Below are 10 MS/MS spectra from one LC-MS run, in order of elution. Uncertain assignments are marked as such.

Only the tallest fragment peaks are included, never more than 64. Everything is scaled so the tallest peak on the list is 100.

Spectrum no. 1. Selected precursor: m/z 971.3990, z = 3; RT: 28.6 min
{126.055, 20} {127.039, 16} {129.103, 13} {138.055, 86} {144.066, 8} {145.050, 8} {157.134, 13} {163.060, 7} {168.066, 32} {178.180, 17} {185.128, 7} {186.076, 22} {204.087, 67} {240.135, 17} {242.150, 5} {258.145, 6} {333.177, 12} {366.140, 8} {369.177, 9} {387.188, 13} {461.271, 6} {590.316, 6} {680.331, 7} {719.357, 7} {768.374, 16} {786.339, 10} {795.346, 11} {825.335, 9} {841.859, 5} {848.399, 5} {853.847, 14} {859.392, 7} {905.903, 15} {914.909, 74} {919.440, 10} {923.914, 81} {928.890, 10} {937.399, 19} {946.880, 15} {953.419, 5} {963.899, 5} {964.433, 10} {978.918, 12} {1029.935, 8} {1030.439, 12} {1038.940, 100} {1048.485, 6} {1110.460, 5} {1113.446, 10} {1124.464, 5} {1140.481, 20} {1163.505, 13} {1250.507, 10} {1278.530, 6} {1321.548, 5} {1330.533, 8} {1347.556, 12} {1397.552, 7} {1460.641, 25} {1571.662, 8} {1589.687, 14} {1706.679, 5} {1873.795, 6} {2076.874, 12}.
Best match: KTVC[Carbamidomethyl]DAGTC[Carbamidomethyl]HN[Deamidated]GGTC[Carbamidomethyl]VHEWDGFSC[Carbamidomethyl]R
Match probability: 30%
Not ruled out: GGGHGRGSQC[Carbamidomethyl]GSTTLSYTC[Carbamidomethyl]YC[Carbamidomethyl]C[Carbamidomethyl]GESGR 15%
Matched peaks, assuming the first:
* 825.335 = y(14)-H2O^2
* 928.890 = b(17)^2
* 1113.446 = b(10)-NH3

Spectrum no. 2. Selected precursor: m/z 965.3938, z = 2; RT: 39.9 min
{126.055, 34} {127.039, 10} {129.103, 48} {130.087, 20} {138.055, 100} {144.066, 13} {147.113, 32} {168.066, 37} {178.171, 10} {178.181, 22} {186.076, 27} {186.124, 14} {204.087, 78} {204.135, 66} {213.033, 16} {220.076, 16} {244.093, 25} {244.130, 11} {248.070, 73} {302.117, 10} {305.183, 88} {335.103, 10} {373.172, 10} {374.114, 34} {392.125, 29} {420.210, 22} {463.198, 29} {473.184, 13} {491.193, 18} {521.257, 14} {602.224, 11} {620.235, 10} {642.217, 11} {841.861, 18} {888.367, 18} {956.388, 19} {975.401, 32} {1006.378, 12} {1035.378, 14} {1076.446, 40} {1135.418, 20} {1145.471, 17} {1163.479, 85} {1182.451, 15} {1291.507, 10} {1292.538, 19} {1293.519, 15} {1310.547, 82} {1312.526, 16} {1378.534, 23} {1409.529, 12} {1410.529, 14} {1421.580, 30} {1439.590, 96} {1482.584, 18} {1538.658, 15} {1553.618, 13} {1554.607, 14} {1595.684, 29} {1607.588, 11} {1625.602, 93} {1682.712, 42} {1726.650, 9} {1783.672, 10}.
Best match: no confident match

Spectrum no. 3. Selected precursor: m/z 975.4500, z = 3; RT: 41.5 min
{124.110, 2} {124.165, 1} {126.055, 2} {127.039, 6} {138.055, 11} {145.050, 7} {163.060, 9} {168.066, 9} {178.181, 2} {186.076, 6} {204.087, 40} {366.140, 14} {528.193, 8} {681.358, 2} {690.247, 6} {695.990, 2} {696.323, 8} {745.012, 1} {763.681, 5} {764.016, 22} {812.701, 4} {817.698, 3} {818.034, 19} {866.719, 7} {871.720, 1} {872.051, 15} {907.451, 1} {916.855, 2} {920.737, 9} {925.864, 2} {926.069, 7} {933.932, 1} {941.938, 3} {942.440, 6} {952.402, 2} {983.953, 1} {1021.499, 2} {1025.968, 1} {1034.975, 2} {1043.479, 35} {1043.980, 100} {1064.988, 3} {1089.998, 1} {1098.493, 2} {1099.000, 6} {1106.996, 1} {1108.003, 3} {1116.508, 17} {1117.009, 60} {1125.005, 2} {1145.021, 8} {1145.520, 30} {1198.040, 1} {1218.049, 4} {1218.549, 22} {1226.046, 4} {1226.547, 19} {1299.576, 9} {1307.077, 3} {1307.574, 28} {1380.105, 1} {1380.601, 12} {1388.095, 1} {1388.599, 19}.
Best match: none found

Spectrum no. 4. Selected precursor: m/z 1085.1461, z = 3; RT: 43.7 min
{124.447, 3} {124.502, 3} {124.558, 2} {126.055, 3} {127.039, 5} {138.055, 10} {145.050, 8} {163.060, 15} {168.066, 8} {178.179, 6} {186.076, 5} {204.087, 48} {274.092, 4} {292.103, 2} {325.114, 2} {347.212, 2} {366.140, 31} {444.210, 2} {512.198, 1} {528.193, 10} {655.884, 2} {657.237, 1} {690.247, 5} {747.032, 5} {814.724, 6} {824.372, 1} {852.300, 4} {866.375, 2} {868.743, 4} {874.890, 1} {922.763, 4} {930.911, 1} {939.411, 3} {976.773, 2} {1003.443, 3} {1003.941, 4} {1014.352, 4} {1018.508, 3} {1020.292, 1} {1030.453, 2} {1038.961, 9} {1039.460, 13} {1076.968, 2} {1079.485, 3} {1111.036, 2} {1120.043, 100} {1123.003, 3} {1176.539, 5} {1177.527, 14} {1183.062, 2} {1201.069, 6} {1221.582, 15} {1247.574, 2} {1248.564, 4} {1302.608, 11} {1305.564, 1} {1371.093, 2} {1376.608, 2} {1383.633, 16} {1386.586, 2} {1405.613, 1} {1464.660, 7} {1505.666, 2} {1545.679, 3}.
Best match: unknown

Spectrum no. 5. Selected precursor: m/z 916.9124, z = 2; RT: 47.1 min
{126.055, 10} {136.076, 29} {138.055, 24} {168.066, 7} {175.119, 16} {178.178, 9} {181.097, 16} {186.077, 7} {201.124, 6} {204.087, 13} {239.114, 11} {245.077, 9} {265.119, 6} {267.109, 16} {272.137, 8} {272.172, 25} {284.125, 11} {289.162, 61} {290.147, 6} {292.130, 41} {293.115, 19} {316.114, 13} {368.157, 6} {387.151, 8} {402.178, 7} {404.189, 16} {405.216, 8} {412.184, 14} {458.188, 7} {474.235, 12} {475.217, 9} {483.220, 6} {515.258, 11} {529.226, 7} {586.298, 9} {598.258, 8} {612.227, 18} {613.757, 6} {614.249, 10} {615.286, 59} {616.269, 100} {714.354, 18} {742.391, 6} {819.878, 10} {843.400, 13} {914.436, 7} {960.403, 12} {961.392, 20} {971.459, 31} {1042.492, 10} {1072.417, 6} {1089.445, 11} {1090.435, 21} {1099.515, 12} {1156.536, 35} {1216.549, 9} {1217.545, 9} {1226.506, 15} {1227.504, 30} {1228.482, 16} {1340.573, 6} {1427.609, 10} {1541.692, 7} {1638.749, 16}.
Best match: YQLSIHETEDPN[Deamidated]DNR with an M+1 precursor
Match probability: 90%
Matched peaks:
* 136.076 = immonium Y
* 175.119 = y(1)
* 201.124 = int LS
* 239.114 = int HE-CO
* 245.077 = int ED
* 267.109 = int HE
* 272.137 = y(2)-NH3
* 289.162 = y(2)
* 292.130 = b(2)
* 368.157 = int HET
* 404.189 = y(3)
* 405.216 = b(3)
* 474.235 = b(4)-H2O
* 475.217 = b(4)-NH3
* 598.258 = y(5)-H2O
* 614.249 = y(10)^2
* 616.269 = y(5)
* 742.391 = b(6)
* 961.392 = y(8)
* 1072.417 = y(9)-H2O
* 1090.435 = y(9)
* 1216.549 = b(10)
* 1217.545 = b(10) iso1
* 1340.573 = y(11)
* 1427.609 = y(12)

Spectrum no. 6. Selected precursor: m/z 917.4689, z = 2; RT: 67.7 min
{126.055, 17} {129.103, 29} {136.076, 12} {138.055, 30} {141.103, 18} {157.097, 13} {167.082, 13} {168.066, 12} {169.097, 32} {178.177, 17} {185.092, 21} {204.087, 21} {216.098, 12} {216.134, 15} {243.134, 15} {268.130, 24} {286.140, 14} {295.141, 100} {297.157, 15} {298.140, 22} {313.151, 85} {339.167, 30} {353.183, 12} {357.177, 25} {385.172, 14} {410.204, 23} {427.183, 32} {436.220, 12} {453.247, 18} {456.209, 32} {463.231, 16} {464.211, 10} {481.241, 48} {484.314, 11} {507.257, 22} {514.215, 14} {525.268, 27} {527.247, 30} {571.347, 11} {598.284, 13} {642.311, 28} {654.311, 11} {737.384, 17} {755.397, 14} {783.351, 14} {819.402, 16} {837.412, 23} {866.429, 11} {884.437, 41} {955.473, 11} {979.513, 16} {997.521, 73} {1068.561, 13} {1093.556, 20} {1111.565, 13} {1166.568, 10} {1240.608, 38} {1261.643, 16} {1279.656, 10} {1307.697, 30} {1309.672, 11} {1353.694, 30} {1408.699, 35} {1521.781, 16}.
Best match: ESAAPAAAPTAEAPPPSVVT
Match probability: 20%
Not ruled out: RTEEGNIPTLPTSQYK 5%
Matched peaks, assuming the first:
* 456.209 = b(5)
* 527.247 = b(6)
* 598.284 = b(7)
* 1068.561 = y(11)
* 1307.697 = y(14)

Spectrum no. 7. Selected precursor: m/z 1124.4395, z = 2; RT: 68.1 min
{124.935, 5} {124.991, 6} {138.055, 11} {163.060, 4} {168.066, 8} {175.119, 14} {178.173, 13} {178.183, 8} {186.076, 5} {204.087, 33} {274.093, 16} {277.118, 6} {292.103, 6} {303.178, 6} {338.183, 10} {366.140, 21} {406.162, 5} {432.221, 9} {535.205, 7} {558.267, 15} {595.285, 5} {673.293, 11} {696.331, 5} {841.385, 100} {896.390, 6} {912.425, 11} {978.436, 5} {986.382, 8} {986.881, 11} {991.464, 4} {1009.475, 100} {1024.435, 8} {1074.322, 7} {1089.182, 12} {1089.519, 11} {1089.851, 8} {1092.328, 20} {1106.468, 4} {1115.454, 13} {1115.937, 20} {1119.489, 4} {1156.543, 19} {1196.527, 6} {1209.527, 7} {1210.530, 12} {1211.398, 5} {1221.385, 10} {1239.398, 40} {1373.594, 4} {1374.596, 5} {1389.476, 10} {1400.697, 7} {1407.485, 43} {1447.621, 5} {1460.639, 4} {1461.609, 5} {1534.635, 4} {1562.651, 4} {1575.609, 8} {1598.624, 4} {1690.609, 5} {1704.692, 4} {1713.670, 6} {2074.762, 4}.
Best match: FEEEDDD[Dehydrated]DDFPAPADGYYR
Match probability: 20%
Not ruled out: FEEEDD[Dehydrated]DDDFPAPADGYYR 20%; FEEEDDDD[Dehydrated]DFPAPADGYYR 20%; FEEEDDDDD[Dehydrated]FPAPADGYYR 20%
Matched peaks, assuming the first:
* 175.119 = y(1)
* 277.118 = b(2)
* 338.183 = y(2)
* 406.162 = b(3)
* 535.205 = b(4)
* 558.267 = y(4)
* 673.293 = y(5)
* 841.385 = y(7)
* 912.425 = y(8)
* 986.382 = y(17)^2
* 986.881 = y(17)^2 iso1
* 991.464 = y(9)-H2O
* 1009.475 = y(9)
* 1074.322 = b(9)-H2O
* 1092.328 = b(9)
* 1156.543 = y(10)
* 1211.398 = a(10)
* 1221.385 = b(10)-H2O
* 1239.398 = b(10)
* 1389.476 = b(12)-H2O
* 1407.485 = b(12)
* 1690.609 = b(15)
* 1713.670 = y(15)

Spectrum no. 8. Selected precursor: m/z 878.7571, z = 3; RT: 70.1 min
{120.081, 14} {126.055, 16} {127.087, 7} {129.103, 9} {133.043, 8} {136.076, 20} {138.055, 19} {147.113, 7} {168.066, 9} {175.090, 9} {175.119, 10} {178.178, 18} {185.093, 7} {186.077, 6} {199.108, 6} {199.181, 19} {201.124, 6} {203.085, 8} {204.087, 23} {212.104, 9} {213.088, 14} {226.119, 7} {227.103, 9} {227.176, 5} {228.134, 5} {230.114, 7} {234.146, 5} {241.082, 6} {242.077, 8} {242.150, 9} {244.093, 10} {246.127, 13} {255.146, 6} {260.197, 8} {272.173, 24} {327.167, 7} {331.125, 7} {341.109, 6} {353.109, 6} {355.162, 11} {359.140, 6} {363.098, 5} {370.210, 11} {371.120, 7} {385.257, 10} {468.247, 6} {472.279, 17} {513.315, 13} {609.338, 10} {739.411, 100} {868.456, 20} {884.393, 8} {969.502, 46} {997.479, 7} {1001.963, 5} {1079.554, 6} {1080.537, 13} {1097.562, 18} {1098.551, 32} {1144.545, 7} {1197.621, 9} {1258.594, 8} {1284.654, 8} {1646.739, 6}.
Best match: AMSSVGIQTISDC[Carbamidomethyl]SVQ[Deamidated]TEPEQLPR
Match probability: 50%
Not ruled out: AMSSVGIQTISDC[Carbamidomethyl]SVQTEPEQLPR with an M+1 precursor 10%; AMSSVGIQ[Deamidated]TISDC[Carbamidomethyl]SVQTEPEQLPR 5%
Matched peaks, assuming the first:
* 133.043 = immonium C(cam)
* 175.090 = a(2)
* 175.119 = y(1)
* 199.108 = int EP-CO
* 201.124 = int IS
* 203.085 = b(2)
* 212.104 = int QT-H2O
* 227.103 = int EP
* 230.114 = int QT
* 242.150 = int IQ
* 255.146 = y(2)-NH3
* 272.173 = y(2)
* 355.162 = int PEQ
* 359.140 = b(4)-H2O
* 363.098 = int SDC[Carbamidomethyl]
* 370.210 = y(6)^2
* 385.257 = y(3)
* 468.247 = int PEQL
* 513.315 = y(4)
* 739.411 = y(6)
* 868.456 = y(7)
* 969.502 = y(8)
* 1080.537 = y(9)-H2O
* 1098.551 = y(9)
* 1197.621 = y(10)
* 1284.654 = y(11)
* 1646.739 = y(14)

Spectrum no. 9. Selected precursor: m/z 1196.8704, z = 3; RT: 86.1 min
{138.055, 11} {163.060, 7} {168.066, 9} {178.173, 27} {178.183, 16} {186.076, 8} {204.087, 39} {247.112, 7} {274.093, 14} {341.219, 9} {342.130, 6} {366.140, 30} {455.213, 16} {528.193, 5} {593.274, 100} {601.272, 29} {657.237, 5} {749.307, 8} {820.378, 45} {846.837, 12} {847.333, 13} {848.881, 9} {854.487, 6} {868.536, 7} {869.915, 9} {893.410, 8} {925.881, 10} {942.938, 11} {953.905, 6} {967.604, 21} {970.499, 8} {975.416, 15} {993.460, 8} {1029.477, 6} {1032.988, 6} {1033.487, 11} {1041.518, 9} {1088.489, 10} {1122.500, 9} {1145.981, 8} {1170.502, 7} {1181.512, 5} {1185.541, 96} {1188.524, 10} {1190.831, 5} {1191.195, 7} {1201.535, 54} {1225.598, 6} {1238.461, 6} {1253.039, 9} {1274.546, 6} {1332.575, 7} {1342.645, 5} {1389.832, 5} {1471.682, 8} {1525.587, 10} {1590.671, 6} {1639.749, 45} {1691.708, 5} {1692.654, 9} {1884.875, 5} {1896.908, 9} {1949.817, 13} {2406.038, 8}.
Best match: LGLGIDEDEVTAEEPSAAVPDEIPPLEGDEDASR + an iron(III) ion in place of three protons (+52.911 Da) (site open)
Match probability: 40%
Matched peaks:
* 341.219 = b(4)
* 342.130 = int PDE
* 455.213 = int PDEI
* 593.274 = y(11)^2
* 749.307 = y(7)
* 820.378 = y(15)^2
* 869.915 = y(16)^2
* 1032.988 = y(20)^2
* 1033.487 = y(20)^2 iso1
* 1041.518 = b(10)
* 1088.489 = y(10)
* 1185.541 = y(11)
* 1191.195 = p-NH3^3
* 1274.546 = y(24)^2
* 1342.645 = b(13)
* 1639.749 = y(15)
* 1949.817 = b(19)

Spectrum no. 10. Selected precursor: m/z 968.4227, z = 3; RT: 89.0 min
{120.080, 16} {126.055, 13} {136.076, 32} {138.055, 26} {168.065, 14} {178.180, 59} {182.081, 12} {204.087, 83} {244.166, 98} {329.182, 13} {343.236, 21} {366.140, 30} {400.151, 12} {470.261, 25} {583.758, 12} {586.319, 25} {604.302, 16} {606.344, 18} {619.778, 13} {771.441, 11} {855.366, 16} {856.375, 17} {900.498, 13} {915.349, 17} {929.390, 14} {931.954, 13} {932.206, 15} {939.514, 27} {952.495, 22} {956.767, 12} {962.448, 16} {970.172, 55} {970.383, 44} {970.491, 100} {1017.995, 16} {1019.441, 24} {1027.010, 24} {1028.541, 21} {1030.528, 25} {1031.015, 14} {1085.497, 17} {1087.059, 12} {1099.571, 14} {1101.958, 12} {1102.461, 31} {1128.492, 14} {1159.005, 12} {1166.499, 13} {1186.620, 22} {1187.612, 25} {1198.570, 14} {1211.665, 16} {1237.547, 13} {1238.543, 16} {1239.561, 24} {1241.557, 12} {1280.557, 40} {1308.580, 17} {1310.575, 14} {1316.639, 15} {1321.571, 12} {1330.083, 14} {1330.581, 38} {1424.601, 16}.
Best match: SIQYTDAGEYIC[Carbamidomethyl]TASNTIGQDSQSMY
Match probability: 85%
Matched peaks:
* 136.076 = immonium Y
* 182.081 = y(1)
* 329.182 = b(3)
* 400.151 = y(3)
* 915.349 = y(8)
* 1128.492 = b(10)
* 1241.557 = b(11)
* 1330.581 = y(12)

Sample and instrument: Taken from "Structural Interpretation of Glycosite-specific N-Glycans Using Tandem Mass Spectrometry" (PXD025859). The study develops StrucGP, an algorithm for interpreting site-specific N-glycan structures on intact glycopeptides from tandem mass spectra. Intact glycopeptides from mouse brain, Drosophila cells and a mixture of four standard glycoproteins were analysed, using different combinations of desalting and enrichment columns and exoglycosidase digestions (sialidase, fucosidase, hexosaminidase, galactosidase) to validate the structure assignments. Sample details: organism: Mus musculus; material: brain; treatment: hexosaminidase. Protease for the digest: trypsin. Data were collected with HCD fragmentation on Orbitrap Fusion Lumos.